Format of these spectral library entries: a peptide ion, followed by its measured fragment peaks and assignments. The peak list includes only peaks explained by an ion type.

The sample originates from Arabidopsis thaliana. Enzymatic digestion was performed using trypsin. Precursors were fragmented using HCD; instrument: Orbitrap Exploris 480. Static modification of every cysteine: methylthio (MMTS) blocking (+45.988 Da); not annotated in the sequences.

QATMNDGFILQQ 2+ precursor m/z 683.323
120.081 23 immonium F
130.050 53 y_1-NH3
147.077 100 y_1
199.181 6 int IL-CO
200.103 7 b_2
227.176 7 int IL
242.151 31 int LQ
257.125 54 y_2-H2O
258.109 40 y_2-NH3
275.136 20 y_2
283.140 6 b_3-H2O
284.124 7 b_3-NH3
371.194 8 y_3-NH3
432.190 6 b_4
644.238 7 b_6-NH3
700.273 7 b_7-H2O
701.258 13 b_7-NH3
718.283 7 b_7
847.341 17 b_8-H2O
848.327 16 b_8-NH3
865.352 14 b_8
960.427 10 b_9-H2O
961.418 8 b_9-NH3
978.438 7 b_9
Conf.: probable, 90%